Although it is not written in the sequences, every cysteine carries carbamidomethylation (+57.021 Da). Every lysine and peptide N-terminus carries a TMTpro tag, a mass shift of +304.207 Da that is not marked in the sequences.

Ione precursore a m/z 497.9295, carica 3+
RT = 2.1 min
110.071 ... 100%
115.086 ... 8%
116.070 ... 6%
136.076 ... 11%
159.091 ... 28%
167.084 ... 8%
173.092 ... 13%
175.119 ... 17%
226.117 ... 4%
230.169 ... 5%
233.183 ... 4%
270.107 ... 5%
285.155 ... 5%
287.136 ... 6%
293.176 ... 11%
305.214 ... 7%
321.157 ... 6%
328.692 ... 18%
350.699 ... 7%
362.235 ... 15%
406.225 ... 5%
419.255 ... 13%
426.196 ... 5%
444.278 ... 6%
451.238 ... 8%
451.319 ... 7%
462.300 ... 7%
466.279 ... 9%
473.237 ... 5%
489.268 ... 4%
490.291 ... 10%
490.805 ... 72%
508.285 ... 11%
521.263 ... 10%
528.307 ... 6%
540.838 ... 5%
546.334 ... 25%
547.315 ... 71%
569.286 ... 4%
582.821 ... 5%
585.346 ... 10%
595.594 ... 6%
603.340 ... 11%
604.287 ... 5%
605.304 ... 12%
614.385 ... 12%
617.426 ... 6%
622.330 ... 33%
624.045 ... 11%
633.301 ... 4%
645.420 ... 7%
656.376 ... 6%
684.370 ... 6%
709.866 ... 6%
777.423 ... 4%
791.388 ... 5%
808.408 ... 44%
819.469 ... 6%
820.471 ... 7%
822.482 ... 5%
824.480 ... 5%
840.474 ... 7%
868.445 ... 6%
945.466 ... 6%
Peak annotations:
110.071,imm(H)
547.315,b(4)
808.408,y(6)
622.330,y(5)
159.091,imm(W)
175.119,y(1)
362.235,b(1)
419.255,b(2)
605.304,y(5)-NH3
136.076,imm(Y)
508.285,y(4)
521.263,b(8) 2+
490.291,b(3)
305.214,whole tag
462.300,a(3)
321.157,y(2)-NH3
945.466,y(7)
684.370,b(5)
656.376,a(5)
473.237,y(7) 2+
285.155,internal NGL
791.388,y(6)-NH3
569.286,b(9)-NH3 2+
ID: GGAGHWNGLYR
Chance of being right: 0.99
Mods: only the fixed ones
Formula: C61[13C]7H99N19[15N]2O17
Precursor error: -2.5 ppm
Backbone bonds with an ion: 9 of 10
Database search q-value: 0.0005
Source protein: Inositol 1,4,5-trisphosphate-gated calcium channel ITPR3 (ITPR3, Q14573)
Location: 295-305
Organism: Homo sapiens
Measured neutral mass: 1490.767 Da
Order not fixed by the main ion series: L9-Y10

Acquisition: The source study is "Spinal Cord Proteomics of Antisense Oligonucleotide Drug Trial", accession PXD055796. Species: Homo sapiens. Conditions of this sample: run type: fraction series; material: spinal cord tissue; extract: high-pH reversed-phase peptide fraction; fraction: 86. The protease used was trypsin. Instrument: Orbitrap Astral, HCD.